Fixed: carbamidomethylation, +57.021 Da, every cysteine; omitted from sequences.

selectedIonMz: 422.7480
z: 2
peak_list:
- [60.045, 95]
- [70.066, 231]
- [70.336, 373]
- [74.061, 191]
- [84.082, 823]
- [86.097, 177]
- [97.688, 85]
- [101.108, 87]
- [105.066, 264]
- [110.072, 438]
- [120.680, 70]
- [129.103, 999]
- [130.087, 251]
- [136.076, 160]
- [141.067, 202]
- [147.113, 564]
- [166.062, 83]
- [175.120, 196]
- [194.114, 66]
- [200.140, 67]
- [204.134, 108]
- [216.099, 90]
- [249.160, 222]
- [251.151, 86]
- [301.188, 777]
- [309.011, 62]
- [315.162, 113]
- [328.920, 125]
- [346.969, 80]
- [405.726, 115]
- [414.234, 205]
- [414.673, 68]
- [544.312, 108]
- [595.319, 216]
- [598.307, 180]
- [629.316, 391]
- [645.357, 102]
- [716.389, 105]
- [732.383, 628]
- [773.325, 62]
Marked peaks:
m/z 60.045: imm. S
m/z 70.066: imm. P
m/z 74.061: imm. T
m/z 84.082: imm. K-NH3
m/z 101.108: a1
m/z 129.103: y1-H2O
m/z 130.087: y1-NH3
m/z 147.113: y1
m/z 200.140: b2
m/z 204.134: y2
m/z 301.188: b3
m/z 414.234: prec-NH3++
m/z 544.312: b6
m/z 645.357: y7
m/z 716.389: y8
Proposed peptide: KATSGVPGK
Certainty: confident
PTMs: none; Molecular formula: C36H65N11O12; Theoretical neutral mass: 843.4814 Da; Explained intensity: 51%; Precursor neutral mass: 843.481 Da

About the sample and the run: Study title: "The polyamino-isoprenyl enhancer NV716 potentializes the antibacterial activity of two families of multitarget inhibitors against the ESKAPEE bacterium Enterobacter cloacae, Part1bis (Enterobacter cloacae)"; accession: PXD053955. The origin of the sample is Enterobacter cloacae. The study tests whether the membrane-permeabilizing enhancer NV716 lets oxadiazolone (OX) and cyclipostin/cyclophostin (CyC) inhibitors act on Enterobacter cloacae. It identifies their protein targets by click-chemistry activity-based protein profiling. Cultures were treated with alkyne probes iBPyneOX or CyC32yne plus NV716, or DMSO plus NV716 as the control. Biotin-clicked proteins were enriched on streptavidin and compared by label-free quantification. Cleaved with trypsin. Mass spectrometer: Q Exactive Plus. Fragment peaks have been charge-reduced to 1+ wherever their charge could be determined.